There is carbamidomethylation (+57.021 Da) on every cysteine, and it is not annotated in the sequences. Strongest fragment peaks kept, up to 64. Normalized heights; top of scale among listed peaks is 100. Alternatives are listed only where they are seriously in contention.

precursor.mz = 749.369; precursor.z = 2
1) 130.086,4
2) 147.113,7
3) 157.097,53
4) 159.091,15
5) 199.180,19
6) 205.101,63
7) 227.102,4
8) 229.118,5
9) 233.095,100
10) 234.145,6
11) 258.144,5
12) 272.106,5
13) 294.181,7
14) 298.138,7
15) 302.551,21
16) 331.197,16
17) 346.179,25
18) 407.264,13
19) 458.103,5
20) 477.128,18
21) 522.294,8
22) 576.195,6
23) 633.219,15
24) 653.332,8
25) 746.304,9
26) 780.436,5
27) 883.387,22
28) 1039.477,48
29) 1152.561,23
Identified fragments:
* 147.11 = y1+
* 294.18 = y2+
* 407.26 = y3+
* 522.29 = y4+
* 653.33 = y5+
* 883.39 = y7+
* 1039.48 = y9+
* 1152.56 = y10+
* 233.10 = b2+
* 346.18 = b3+
* 130.09 = y1-NH3+
* 205.10 = a2+
* 157.10 = internal GV
* 229.12 = internal DI
* 477.13 = internal DDMD
Shortlist:
- TMLLGVDDMDIFK (very strong, 99%)
Formula: C66H108N14O21S2 | Protein match: Alpha,alpha-trehalose-phosphate synthase [UDP-forming] 6 (KK1_028237, A0A151S5E4) | Species: Cajanus cajan | Order taken from the database: T1-M2, G5-V6

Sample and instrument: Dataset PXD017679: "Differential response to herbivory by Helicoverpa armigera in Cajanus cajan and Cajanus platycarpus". The sample comes from Cajanus cajan. Cleaved with trypsin. What were the spectra measured on? Q Exactive HF.